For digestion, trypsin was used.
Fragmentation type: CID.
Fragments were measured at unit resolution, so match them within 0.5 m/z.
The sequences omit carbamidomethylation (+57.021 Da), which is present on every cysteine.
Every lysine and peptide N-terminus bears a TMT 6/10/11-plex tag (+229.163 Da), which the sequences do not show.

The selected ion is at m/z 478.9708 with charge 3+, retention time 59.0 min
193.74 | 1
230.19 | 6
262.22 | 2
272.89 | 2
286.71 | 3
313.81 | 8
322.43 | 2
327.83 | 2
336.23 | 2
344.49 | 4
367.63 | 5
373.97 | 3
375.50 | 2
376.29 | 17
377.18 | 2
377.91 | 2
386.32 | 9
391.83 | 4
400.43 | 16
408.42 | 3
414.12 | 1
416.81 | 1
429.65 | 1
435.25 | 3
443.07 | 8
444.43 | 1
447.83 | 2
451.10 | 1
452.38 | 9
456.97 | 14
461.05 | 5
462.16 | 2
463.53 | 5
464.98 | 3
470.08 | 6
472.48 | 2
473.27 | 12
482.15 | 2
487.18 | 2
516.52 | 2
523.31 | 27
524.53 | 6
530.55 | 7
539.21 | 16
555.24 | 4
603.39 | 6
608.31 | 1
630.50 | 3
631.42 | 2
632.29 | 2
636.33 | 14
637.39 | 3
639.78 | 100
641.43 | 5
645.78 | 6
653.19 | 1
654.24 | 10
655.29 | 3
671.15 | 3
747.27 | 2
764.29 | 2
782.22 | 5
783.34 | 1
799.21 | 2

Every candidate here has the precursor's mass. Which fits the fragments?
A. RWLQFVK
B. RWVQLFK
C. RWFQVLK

Answer: B

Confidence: very strong
Peak identities: y1 at 376.29, y2 at 523.31, y3 at 636.33, b1 at 386.32, b4++ at 400.43, b5++ at 456.97, b6++ at 530.55, b3-NH3 at 654.24, prec-H2O+++ at 473.27, y1 isotope at 377.18, y3 isotope at 637.39, b3-NH3 isotope at 655.29